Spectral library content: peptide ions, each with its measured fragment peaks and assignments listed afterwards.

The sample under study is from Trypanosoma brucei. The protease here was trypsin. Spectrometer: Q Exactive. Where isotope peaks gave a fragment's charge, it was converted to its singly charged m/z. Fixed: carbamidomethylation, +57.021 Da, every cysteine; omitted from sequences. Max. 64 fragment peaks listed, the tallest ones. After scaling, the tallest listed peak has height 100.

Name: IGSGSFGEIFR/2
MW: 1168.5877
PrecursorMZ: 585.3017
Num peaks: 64
102.056 3 E immonium
110.072 2
112.076 10
117.066 2 internal GS-CO
120.081 19 F immonium
129.102 5
136.076 4
143.118 8 a2
145.061 6 internal GS
147.114 4
171.113 23 b2
174.124 5
175.119 14 y1
177.103 4 internal FG-CO
184.072 4
201.123 3
205.097 4 internal FG
207.112 3 internal SF-CO
213.124 2
214.082 2 internal SGS-H2O
232.093 2 internal SGS
235.107 2 internal SF
240.134 2 b3-H2O
244.093 2
258.145 4 b3
268.129 2
271.103 4
274.118 2
285.156 4
289.115 2 internal GSGS
297.156 2 b4-H2O
305.159 2 y2-NH3
322.187 7 y2
333.156 3
334.141 2 internal FGE
384.188 2 b5-H2O
384.705 2 y6++
390.179 1
400.162 2
418.171 3
419.222 1
435.272 13 y3
447.723 1 y8-H2O++
517.332 3
564.315 7 y4
616.402 2
621.336 58 y5
714.476 1
732.387 3
768.404 41 y6
785.511 2
837.405 2
855.437 21 y7
886.562 5
912.457 33 y8
981.481 7 y9-H2O
982.469 1 y9-NH3
999.491 37 y9
1020.479 2
1020.496 2
1038.501 21 y10-H2O
1056.511 100 y10
1121.568 1
1151.578 2
Reliability: near certain

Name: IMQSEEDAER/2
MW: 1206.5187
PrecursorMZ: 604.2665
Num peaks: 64
101.072 22 Q immonium
102.056 11 E immonium
104.053 16 M immonium
110.072 7
124.112 4
129.103 16
130.087 5
136.076 3
142.123 6
145.097 5
147.113 10
149.075 6
158.093 3 y1-NH3
169.134 61
171.077 3
173.092 5
175.119 23 y1
186.088 3
187.145 18
197.129 12
198.088 4 internal QS-H2O
199.072 4
215.140 10
216.098 4 internal QS
217.137 70 a2
241.082 2 internal EE-H2O
243.081 4
245.133 15 b2
258.145 3
259.093 2 internal EE
260.107 14 internal MQ
268.166 5
275.081 2
275.171 2
287.135 3 y2-NH3
304.162 5 y2
333.213 3
341.146 3
346.210 8
347.137 2 internal MQS
373.192 4 b3
375.199 28 y3
461.239 10
482.205 2 y8++
490.226 19 y4
560.305 4
619.269 23 y5
647.338 12
748.312 23 y6
807.368 12
817.331 5 y7-H2O
835.345 100 y7
904.384 2
921.409 14
928.364 3
945.391 58 y8-H2O
946.378 42 y8-NH3
963.402 70 y8
992.446 23
1059.401 3
1077.430 4
1093.506 7
1094.449 25 y9
1205.600 6
Reliability: near certain

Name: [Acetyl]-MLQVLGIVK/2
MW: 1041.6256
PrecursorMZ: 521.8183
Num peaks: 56
101.071 2 Q immonium
104.053 12 M immonium
129.103 6 y1-H2O
130.086 4 y1-NH3
131.118 14
133.086 3
136.076 4
141.704 2
146.064 14 a1
147.113 9 y1
149.045 5
167.055 31
168.055 2
169.051 3
174.058 3 b1
183.113 2
214.108 2
215.195 2
223.063 14
224.062 2
225.043 5
225.123 3
239.095 4
241.091 2
242.150 38
246.182 20 y2
249.159 2
270.182 5 internal VLG
282.054 2
284.197 4 internal LGI
287.142 8 b2
299.061 100
301.059 76
337.914 2
341.219 3 internal LQV
345.976 4
346.973 16
355.269 4
361.026 14
369.749 6
381.214 3
383.266 4 internal VLGI
398.242 2 internal QVLG
415.201 5 b3
416.287 24 y4
417.035 14
427.279 2
435.297 2 y8++
494.295 4
514.271 4 b4
529.373 32 y5
628.441 57 y6
739.471 26 y7-NH3
756.495 31 y7
765.416 3
869.579 9 y8
Reliability: near certain

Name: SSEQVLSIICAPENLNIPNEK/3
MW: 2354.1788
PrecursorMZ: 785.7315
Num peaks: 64
120.081 4
129.103 3 y1-H2O
133.043 8 C(cam) immonium
133.061 6
159.091 4
173.129 3 internal LS-CO
183.113 5 internal LS-H2O
185.165 10 internal VL-CO
199.108 3 internal PE-CO
201.124 4 internal LS
204.080 3 internal CA-CO
212.103 5 internal PN
213.087 9
213.160 7 internal VL
227.103 6 internal PE
228.135 5 internal QV
230.114 100 internal EQ-CO
232.075 3 internal CA
240.098 3 internal EQ-H2O
258.109 5 internal EQ
274.121 4 internal IC
284.140 11
286.103 4 b3-H2O
296.197 5
339.165 3
341.146 14 internal PEN
358.164 3
390.200 5 y3
416.194 3
432.171 9 b4
454.234 4
457.230 3
470.220 4 y4-NH3
487.252 74 y4
503.248 4 a5
513.242 8
514.223 3 b5-NH3
531.242 11 b5
551.248 4
568.275 9 internal PENLN
585.223 3
600.339 7 y5
602.257 8
626.317 4 b6-H2O
644.327 9 b6
664.335 4
681.356 12 internal PENLNI
713.348 13 b7-H2O
714.373 15 y6
717.282 3
731.362 6 b7
797.372 5
826.432 8 b8-H2O
827.451 8 y7
844.445 4 b8
911.408 3
912.417 3
941.511 6 y8
1058.484 8
1070.546 6 y9
1150.582 4 y10-NH3
1167.603 60 y10
1238.639 8 y11
1567.805 3
Reliability: near certain